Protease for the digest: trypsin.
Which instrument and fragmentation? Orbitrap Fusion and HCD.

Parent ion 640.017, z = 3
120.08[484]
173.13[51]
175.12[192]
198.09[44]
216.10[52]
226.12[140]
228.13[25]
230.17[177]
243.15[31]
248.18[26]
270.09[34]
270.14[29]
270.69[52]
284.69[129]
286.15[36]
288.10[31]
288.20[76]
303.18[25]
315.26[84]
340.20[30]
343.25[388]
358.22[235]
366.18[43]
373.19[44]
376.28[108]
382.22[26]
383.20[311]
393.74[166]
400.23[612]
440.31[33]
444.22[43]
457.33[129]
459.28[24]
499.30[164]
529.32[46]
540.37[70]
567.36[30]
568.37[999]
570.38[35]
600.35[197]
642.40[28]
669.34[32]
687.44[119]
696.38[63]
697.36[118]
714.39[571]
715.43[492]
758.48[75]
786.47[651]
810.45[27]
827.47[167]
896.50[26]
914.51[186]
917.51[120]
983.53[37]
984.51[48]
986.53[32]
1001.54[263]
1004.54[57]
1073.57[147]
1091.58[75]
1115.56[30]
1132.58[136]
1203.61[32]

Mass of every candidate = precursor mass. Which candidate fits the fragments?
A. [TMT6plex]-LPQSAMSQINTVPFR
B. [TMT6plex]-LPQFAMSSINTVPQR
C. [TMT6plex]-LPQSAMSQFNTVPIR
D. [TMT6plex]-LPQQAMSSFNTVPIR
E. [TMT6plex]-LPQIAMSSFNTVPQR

[TMT6plex]-LPQFAMSSINTVPQR (B).

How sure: confident
Interpreted peaks: imm(F) at 120.08 | y1+ at 175.12 | NT-H2O internal at 198.09 | NT internal at 216.10 | PQ internal at 226.12 | IN internal at 228.13 | intact tag at 230.17 | y2-NH3+ at 286.15 | y2+ at 303.18 | a1+ at 315.26 | b1+ at 343.25 | PQF internal at 373.19 | y3-H2O+ at 382.22 | y3-NH3+ at 383.20 | y3+ at 400.23 | b2+ at 440.31 | PQFA internal at 444.22 | y4+ at 499.30 | a3+ at 540.37 | b3+ at 568.37 | y5+ at 600.35 | a4+ at 687.44 | y6-H2O+ at 696.38 | y6-NH3+ at 697.36 | y6+ at 714.39 | b4+ at 715.43 | a5+ at 758.48 | b5+ at 786.47 | y7-NH3+ at 810.45 | y7+ at 827.47 | y8-H2O+ at 896.50 | y8+ at 914.51 | b6+ at 917.51 | y9-H2O+ at 983.53 | y9-NH3+ at 984.51 | b7-H2O+ at 986.53 | y9+ at 1001.54 | b7+ at 1004.54 | b8-H2O+ at 1073.57 | b8+ at 1091.58 | y10-NH3+ at 1115.56 | y10+ at 1132.58 | y11+ at 1203.61